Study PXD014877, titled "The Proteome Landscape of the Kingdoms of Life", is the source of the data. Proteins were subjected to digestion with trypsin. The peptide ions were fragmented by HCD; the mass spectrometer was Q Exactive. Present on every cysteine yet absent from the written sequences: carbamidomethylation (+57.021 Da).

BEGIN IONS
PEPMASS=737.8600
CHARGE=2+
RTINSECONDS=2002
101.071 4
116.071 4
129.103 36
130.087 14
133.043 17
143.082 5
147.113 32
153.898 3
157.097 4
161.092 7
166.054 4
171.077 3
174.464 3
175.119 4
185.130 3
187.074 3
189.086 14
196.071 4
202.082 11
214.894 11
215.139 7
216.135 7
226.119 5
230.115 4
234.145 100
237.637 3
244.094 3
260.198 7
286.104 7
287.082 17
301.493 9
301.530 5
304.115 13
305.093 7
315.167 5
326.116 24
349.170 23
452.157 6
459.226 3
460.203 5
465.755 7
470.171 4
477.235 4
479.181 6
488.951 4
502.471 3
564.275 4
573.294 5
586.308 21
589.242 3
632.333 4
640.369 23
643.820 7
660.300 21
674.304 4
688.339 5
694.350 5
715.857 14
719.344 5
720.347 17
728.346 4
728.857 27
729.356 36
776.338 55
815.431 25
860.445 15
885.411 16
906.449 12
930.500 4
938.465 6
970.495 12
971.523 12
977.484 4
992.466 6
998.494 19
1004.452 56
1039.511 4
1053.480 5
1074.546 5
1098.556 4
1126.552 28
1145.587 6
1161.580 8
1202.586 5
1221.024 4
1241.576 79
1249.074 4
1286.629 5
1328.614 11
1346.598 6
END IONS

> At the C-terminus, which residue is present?
K, that is, lysine.

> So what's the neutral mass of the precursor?
1473.705 Da, i.e. (m/z − 1.00728) × 2.

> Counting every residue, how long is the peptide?
13 amino acid residues.

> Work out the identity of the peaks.
147.113 (y1), 234.145 (y2), 349.170 (y3), 477.235 (y4), 815.431 (y7), 971.523 (y8), 586.308 (y10^2), 1286.629 (y11), 643.820 (y11^2), 694.350 (y12^2), 189.086 (b2), 304.115 (b3), 660.300 (b6), 885.411 (b8), 998.494 (b9), 1126.552 (b10), 1241.576 (b11), 1328.614 (b12), 129.103 (y1-H2O), 130.087 (y1-NH3), 216.135 (y2-H2O), 459.226 (y4-H2O), 460.203 (y4-NH3), 573.294 (y5-NH3), 171.077 (b2-H2O), 286.104 (b3-H2O), 161.092 (a2), 970.495 (a9), 1098.556 (a10), 728.857 (p-H2O^2), 729.356 (p-NH3^2), 187.074 (int DA), 226.119 (int PQ), 244.094 (int QD), 101.071 (imm(Q))

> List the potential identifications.
STDAERPQLQDSK
Est. probability: 99%

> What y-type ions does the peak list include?
y1, y2, y3, y4, y7, y8, y10, y11 and y12.